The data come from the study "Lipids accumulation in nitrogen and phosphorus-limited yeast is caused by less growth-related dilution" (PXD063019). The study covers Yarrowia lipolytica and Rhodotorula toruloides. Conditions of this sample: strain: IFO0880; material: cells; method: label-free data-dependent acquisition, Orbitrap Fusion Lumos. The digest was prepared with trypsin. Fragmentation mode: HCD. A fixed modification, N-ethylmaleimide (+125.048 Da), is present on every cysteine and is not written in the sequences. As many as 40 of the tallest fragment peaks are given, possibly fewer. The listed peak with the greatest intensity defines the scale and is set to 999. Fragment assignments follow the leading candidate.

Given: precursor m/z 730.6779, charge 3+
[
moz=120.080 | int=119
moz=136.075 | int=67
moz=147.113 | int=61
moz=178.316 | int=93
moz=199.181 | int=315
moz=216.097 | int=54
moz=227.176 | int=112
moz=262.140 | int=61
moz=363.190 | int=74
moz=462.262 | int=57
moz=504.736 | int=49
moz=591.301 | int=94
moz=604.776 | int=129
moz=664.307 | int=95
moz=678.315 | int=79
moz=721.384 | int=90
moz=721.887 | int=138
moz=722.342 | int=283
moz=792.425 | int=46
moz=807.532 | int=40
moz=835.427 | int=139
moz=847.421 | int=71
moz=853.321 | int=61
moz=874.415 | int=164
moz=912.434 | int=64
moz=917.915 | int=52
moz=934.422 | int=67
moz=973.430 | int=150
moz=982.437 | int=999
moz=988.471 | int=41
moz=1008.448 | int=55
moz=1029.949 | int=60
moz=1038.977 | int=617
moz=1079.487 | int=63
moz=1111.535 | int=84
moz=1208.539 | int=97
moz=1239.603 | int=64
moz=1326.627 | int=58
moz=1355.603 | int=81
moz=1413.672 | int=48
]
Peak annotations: 120.080 -> imm F, 147.113 -> y1, 199.181 -> a2, 216.097 -> int. SGA, 227.176 -> b2, 262.140 -> y2, 363.190 -> y3, 462.262 -> y4, 504.736 -> b9²⁺, 591.301 -> y5, 604.776 -> b11²⁺, 678.315 -> b12²⁺, 722.342 -> y6, 835.427 -> y7, 917.915 -> y16²⁺, 973.430 -> y17-H2O²⁺, 982.437 -> y17²⁺, 1008.448 -> b9, 1038.977 -> y18²⁺, 1079.487 -> b10, 1111.535 -> y9, 1208.539 -> b11, 1239.603 -> y11, 1326.627 -> y12, 1355.603 -> b12, 1413.672 -> y13
Best match: ILEHM(ox)HSSGAEFLMEVTDK [99%]
Elemental formula: C94H148N24O32S2
Calculated monoisotopic mass: 2189.0133 Da
Mass error: -0.6 ppm
Bond coverage: 16 of 18
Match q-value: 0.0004
Measured neutral mass: 2189.012 Da